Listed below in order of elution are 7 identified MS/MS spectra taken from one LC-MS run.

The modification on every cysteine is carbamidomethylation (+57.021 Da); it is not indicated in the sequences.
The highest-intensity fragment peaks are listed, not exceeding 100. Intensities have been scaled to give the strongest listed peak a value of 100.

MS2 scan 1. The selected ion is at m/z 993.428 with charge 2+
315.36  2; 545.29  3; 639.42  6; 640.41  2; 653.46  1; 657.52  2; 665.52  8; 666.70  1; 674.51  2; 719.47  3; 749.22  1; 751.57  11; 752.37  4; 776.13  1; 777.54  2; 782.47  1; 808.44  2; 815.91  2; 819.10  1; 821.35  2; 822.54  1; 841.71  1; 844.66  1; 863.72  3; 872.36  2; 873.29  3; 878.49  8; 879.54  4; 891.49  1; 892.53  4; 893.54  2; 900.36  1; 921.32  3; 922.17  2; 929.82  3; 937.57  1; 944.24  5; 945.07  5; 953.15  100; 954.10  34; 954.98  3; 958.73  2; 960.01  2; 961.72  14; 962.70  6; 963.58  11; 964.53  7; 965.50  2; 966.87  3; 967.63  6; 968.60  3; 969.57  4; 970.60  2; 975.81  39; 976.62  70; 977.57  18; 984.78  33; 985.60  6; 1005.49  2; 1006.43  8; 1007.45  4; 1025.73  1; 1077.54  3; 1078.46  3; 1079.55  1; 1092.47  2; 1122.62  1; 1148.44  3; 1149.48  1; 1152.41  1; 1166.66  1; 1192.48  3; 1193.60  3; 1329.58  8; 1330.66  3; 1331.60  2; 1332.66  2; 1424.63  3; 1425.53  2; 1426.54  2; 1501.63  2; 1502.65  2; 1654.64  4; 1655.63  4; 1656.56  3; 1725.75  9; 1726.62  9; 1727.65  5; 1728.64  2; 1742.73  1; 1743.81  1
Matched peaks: 984.78 (p-H2O++), 751.57 (y14++), 963.58 (y9+), 1725.75 (b16-NH3+ or y16-H2O+), 1006.43 (b9-NH3+), 665.52 (y12++), 1329.58 (y12+), 964.53 (y9+ iso1), 639.42 (b6-H2O+), 1654.64 (b15-NH3+), 892.53 (y8+), 1007.45 (b9-NH3+ iso1), 1655.63 (b15-NH3+ iso1), 1330.66 (y12+ iso1), 1078.46 (y10+), 1148.44 (b11-NH3+), 545.29 (y5+), 1424.63 (b13-NH3+), 1077.54 (b10-NH3+), 1192.48 (y11+), 1425.53 (b13-NH3+ iso1), 1502.65 (y14+ iso1), 815.91 (y15++), 777.54 (b7-NH3+), 1501.63 (y14+), 1005.49 (b9-H2O+), 893.54 (y8+ iso1), 1149.48 (b11-NH3+ iso1), 1079.55 (y10+ iso1)
Sequences that fit:
* QNLEGDHNDAAM[Oxidation]ETEAPK (0.99)

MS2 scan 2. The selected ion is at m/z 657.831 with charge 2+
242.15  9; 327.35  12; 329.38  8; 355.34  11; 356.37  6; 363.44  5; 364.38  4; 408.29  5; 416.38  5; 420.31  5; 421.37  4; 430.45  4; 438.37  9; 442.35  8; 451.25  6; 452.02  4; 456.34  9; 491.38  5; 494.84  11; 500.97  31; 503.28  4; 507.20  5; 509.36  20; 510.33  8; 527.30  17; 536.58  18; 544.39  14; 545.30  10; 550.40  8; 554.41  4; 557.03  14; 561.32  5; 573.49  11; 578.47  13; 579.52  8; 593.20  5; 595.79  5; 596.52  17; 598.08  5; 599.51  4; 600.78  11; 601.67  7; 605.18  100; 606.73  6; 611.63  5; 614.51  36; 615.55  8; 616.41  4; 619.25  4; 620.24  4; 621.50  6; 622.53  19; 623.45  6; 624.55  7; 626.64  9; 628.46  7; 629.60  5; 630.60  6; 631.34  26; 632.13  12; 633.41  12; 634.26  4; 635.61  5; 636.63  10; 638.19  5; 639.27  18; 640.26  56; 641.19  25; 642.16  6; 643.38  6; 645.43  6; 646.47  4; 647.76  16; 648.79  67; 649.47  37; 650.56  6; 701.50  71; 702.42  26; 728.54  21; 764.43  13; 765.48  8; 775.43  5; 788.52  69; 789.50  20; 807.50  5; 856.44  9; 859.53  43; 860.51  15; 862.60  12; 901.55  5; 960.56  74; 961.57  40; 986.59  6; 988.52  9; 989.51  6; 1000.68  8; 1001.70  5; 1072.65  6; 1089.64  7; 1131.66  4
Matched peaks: 960.56 (y10+), 701.50 (y7+), 788.52 (y8+), 648.79 (p-H2O++), 859.53 (y9+), 961.57 (y10+ iso1), 614.51 (b7+ or y13++), 702.42 (y7+ iso1), 509.36 (b6-H2O+), 789.50 (y8+ iso1), 527.30 (b6+), 860.51 (y9+ iso1), 327.35 (a4+), 355.34 (b4+), 456.34 (b5+), 242.15 (b3+), 438.37 (b5-H2O+), 329.38 (y3+), 510.33 (b6-H2O+ iso1), 986.59 (b11+), 416.38 (y4+), 503.28 (y5+)
Sequences that fit:
* SPGLTASPTSSPGR (0.90)

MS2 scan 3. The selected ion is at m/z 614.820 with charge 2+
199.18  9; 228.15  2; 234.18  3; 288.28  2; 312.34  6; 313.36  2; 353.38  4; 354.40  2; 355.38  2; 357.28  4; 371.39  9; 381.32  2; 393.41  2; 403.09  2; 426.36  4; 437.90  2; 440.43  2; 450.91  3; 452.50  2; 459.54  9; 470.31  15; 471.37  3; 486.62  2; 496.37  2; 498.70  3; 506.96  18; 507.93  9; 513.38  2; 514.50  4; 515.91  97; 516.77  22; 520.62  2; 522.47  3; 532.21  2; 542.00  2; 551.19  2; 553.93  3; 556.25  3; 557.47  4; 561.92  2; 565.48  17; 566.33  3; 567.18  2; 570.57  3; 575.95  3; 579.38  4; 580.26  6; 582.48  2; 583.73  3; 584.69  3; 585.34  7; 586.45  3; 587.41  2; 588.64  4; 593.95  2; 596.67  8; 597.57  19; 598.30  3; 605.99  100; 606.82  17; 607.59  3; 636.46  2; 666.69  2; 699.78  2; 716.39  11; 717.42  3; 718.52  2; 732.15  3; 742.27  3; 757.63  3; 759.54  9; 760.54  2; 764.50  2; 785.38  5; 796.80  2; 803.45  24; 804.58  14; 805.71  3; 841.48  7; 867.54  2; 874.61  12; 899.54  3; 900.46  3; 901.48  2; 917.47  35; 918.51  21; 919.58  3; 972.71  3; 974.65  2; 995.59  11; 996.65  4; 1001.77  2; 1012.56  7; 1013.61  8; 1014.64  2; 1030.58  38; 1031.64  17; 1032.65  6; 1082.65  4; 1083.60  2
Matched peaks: 605.99 (p-H2O++), 515.91 (y9++), 1030.58 (y9+), 917.47 (y8+), 803.45 (y7+), 918.51 (y8+ iso1), 506.96 (y9-H2O++), 565.48 (y10++), 1031.64 (y9+ iso1), 470.31 (y4+), 804.58 (y7+ iso1), 995.59 (b9+), 716.39 (y6+), 199.18 (b2+), 759.54 (b7+), 459.54 (y8++), 371.39 (y3+), 1013.61 (y9-NH3+), 585.34 (y5+), 1012.56 (y9-H2O+), 841.48 (b8-NH3+), 312.34 (b3+), 785.38 (y7-H2O+), 1082.65 (b10+), 996.65 (b9+ iso1), 426.36 (b4+), 900.46 (y8-NH3+), 234.18 (y2+), 899.54 (y8-H2O+), 471.37 (y4+ iso1), 586.45 (y5+ iso1), 717.42 (y6+ iso1), 496.37 (b5-NH3+), 901.48 (y8-NH3+ iso1), 1014.64 (y9-NH3+ iso1), 1083.60 (b10+ iso1), 513.38 (b5+), 760.54 (b7+ iso1)
Sequences that fit:
* VVLNSMDVHSK (0.99)

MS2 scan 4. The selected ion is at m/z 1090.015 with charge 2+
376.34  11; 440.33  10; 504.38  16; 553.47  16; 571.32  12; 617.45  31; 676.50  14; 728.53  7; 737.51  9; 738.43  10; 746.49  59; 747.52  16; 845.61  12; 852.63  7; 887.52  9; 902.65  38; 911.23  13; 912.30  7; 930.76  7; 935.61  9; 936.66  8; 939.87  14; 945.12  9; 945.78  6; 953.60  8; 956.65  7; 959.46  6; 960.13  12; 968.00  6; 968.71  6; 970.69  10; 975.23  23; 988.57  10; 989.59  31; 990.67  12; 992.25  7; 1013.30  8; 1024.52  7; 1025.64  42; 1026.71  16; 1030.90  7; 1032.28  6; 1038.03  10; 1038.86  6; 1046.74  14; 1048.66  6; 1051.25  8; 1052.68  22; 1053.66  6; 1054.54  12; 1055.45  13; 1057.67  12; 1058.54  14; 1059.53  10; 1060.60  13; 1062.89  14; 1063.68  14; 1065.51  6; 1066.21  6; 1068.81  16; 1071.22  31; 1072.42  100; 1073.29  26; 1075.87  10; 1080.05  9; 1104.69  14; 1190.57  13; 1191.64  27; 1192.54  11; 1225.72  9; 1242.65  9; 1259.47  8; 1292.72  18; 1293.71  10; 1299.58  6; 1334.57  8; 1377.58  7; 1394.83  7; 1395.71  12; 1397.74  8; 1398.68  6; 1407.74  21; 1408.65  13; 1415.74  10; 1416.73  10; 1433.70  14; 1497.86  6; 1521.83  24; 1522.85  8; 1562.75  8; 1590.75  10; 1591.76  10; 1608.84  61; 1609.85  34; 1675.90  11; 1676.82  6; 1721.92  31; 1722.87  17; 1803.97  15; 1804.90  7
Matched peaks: 1608.84 (y16+), 746.49 (y7+), 1025.64 (y21++), 902.65 (y9+), 1609.85 (y16+ iso1), 989.59 (y10+), 1721.92 (y17+), 617.45 (y6+), 1191.64 (y12+), 1521.83 (y15+), 975.23 (y20++), 1407.74 (y14+), 1292.72 (y13+), 1722.87 (y17+ iso1), 747.52 (y7+ iso1), 504.38 (y5+), 1803.97 (b18+), 1104.69 (y11+), 1433.70 (b15+), 1058.54 (b11-NH3+), 1190.57 (b12+), 911.23 (y18++), 1408.65 (y14+ iso1), 1057.67 (b11-H2O+), 990.67 (y10+ iso1), 571.32 (b6+), 845.61 (y8+), 376.34 (y4+), 1675.90 (b17+), 1192.54 (y12+ iso1), 1059.53 (b11-NH3+ iso1), 988.57 (b10+), 1293.71 (y13+ iso1), 440.33 (b5-H2O+), 1416.73 (b15-NH3+), 1415.74 (b15-H2O+), 887.52 (b9+), 1562.75 (b16+), 1334.57 (b14+), 1522.85 (y15+ iso1), 1804.90 (b18+ iso1), 728.53 (y7-H2O+), 852.63 (y17-H2O++), 1676.82 (b17+ iso1)
Sequences that fit:
* ETAGVLSNDTSDSGVELQGGSR (0.99)

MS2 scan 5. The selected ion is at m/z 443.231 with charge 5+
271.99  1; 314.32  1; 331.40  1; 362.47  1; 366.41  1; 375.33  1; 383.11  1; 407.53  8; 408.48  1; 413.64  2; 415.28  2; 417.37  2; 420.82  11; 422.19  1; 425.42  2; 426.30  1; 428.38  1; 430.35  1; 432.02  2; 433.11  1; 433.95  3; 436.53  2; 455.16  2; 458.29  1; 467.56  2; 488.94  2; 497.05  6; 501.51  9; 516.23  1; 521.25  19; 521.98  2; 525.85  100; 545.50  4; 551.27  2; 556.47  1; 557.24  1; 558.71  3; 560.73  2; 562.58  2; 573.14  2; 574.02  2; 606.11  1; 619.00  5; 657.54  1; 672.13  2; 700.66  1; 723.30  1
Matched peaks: 497.05 (b9++), 619.00 (b11++), 545.50 (y9++), 488.94 (y8++)
Sequences that fit:
* LPSVHPHHSMLYPLSHGFR (0.90)

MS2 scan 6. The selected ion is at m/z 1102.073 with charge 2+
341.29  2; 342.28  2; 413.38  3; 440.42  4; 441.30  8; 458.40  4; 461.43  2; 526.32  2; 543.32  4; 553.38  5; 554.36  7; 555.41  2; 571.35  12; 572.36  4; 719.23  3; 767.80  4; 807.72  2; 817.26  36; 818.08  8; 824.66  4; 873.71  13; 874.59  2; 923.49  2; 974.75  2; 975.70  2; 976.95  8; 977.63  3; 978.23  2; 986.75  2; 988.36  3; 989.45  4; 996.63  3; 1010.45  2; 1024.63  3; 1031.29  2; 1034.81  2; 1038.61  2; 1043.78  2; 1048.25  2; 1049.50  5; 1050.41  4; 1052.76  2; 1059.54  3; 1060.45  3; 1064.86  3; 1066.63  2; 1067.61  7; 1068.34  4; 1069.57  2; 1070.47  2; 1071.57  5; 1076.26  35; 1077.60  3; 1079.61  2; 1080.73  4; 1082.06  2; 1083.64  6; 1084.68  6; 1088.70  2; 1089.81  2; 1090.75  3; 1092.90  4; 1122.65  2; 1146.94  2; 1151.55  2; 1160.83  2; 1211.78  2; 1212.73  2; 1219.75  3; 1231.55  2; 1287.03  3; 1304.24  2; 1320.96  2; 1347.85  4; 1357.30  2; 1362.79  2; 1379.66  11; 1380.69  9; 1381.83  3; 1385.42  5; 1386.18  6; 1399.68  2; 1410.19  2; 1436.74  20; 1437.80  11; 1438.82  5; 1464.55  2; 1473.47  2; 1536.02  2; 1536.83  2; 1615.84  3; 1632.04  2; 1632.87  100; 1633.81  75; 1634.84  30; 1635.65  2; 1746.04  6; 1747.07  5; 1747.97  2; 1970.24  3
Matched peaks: 1632.87 (y15+), 1633.81 (y15+ iso1), 817.26 (y15++), 1436.74 (y13+), 873.71 (y16++), 571.35 (b5+), 1379.66 (y12+), 1437.80 (y13+ iso1), 1380.69 (y12+ iso1), 441.30 (b4-NH3+), 554.36 (b5-NH3+), 1746.04 (y16+), 553.38 (b5-H2O+), 1747.07 (y16+ iso1), 458.40 (b4+), 440.42 (b4-H2O+), 543.32 (a5+), 572.36 (b5+ iso1), 824.66 (b8+), 1615.84 (y15-NH3+), 341.29 (b3-H2O+), 975.70 (b10-NH3+), 555.41 (b5-NH3+ iso1)
Sequences that fit:
* QVMVIPVGPACENYALQVSK (0.90)

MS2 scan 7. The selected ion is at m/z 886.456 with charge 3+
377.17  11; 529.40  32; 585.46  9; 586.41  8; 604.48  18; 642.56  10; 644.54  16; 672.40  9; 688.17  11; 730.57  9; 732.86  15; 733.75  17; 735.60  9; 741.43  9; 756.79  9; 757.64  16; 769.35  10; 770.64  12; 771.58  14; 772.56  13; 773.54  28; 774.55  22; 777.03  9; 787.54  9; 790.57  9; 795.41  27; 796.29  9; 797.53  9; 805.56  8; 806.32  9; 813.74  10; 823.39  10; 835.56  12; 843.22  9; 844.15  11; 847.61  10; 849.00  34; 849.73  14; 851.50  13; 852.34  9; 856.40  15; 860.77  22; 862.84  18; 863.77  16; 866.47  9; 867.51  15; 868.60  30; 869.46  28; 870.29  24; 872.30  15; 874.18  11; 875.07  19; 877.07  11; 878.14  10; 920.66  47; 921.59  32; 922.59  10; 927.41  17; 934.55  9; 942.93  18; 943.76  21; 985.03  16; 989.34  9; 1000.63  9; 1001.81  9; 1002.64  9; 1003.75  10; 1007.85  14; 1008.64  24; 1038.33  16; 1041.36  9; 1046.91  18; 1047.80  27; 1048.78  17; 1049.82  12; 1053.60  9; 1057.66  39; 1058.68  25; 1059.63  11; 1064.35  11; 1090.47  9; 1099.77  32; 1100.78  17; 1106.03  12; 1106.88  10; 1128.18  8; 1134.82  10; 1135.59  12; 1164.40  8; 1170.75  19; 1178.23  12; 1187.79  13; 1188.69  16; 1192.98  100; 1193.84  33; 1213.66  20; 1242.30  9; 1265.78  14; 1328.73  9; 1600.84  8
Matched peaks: 1192.98 (y20++), 920.66 (y7+), 1057.66 (y8+), 849.00 (y21+++), 1099.77 (y18++), 529.40 (y8++), 921.59 (y7+ iso1), 773.54 (y6+), 1058.68 (y8+ iso1), 1170.75 (y9+), 927.41 (y15++), 644.54 (y5+), 1265.78 (y10-H2O+), 1007.85 (b17++), 688.17 (b12++), 1064.35 (b18++), 642.56 (y10++), 672.40 (b6-H2O+ or b17+++), 1242.30 (b21++), 1600.84 (b14+), 1128.18 (b19++), 1164.40 (y19++)
Sequences that fit:
* LCGETEDKLAQELIHFELQVER (0.90)

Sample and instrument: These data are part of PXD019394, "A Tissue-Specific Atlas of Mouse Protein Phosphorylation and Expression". The sample comes from Mus musculus. Sample details: run type: fraction series; material: brain; extract: whole proteome, in-gel tryptic digest; fraction: 5. Peptides were generated by digestion with trypsin. Setup: LTQ Orbitrap, CID. The fragment scans are low resolution (about ±0.5 m/z).